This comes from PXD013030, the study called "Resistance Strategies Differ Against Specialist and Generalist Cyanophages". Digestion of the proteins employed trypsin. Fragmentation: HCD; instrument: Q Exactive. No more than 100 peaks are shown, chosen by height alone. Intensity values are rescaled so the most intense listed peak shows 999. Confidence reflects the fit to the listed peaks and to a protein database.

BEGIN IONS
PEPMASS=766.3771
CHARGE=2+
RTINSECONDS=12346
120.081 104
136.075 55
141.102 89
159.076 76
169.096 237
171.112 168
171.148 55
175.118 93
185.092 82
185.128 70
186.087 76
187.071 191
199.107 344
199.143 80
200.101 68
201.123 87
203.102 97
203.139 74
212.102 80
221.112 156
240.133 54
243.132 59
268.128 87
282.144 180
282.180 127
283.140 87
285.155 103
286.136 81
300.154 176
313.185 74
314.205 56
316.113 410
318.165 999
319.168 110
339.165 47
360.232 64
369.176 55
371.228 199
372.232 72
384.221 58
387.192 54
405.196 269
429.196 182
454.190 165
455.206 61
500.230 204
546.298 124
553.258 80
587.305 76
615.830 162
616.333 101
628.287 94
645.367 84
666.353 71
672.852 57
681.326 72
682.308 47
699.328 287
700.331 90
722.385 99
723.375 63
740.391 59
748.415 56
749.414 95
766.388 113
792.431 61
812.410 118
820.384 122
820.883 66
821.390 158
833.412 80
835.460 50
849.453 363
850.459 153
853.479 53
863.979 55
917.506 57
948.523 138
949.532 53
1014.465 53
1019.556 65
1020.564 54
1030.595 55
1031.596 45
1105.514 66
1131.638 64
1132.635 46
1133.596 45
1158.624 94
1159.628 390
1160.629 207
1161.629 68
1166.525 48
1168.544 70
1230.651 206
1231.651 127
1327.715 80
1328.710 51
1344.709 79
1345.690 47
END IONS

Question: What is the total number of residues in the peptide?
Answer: It has 15 residues.

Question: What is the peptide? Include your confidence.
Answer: DAELAQAIDSLSPTT (almost certain)

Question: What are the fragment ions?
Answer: 159.076 = a2 | 187.071 = b2 | 203.102 = y2-H2O | 221.112 = y2 | 268.128 = internal-SPT-H2O | 286.136 = internal-SPT | 300.154 = y3-H2O | 313.185 = internal-LAQ | 316.113 = b3 | 318.165 = y3 | 319.168 = y3 13C | 384.221 = internal-LAQA | 405.196 = y4 | 429.196 = b4 | 500.230 = b5 | 587.305 = y6-H2O | 628.287 = b6 | 699.328 = b7 | 700.331 = b7 13C | 812.410 = b8 | 1014.465 = b10 | 1345.690 = y13